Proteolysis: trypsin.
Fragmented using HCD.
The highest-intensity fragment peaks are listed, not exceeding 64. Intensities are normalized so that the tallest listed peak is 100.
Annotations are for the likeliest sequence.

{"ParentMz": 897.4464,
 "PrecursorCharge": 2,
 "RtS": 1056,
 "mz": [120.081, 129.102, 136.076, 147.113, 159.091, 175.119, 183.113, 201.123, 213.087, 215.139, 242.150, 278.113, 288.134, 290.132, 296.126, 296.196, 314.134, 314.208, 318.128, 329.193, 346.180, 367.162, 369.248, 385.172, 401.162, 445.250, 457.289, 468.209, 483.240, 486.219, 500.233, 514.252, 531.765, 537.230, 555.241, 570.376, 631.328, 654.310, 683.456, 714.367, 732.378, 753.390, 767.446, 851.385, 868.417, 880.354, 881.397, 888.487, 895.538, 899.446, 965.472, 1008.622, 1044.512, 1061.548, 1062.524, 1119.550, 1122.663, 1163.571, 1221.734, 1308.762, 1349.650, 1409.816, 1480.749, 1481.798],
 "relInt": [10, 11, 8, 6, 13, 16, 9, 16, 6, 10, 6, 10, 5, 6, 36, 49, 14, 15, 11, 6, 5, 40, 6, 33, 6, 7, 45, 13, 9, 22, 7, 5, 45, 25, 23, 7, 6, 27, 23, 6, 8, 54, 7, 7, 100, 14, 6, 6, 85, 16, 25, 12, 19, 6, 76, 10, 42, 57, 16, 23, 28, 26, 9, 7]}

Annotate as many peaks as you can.
136.08 is imm. Y, 159.09 is imm. W, 175.12 is y1, 183.11 is b2-H2O, 201.12 is b2, 213.09 is int(PN(deam)), 215.14 is int(TI), 288.13 is int(WT), 290.13 is int(MW-CO), 296.20 is b3-H2O, 314.21 is b3, 318.13 is int(MW), 346.18 is int(TIM), 445.25 is b4, 468.21 is int(PPN(deam)SA), 483.24 is y9²⁺, 531.77 is y10²⁺, 631.33 is b5, 714.37 is b6-H2O, 732.38 is b6, 753.39 is y7, 851.39 is y8-NH3, 868.42 is y8, 965.47 is y9, 1044.51 is y10-H2O, 1062.52 is y10, 1163.57 is y11, 1349.65 is y12

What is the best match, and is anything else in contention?
VTIMWTPPN(deam)SAVTGYR
Estimated confidence: 98%
Other contenders: -

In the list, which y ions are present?
y1, y7, y8, y9, y10, y11 and y12.

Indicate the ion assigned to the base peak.
m/z 868.417 is labelled y8, which refers to the last 8 residues (NSAVTGYR), charge 1+.

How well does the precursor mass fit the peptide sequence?
m/z (calc) = 897.4482; error = -2.0 ppm.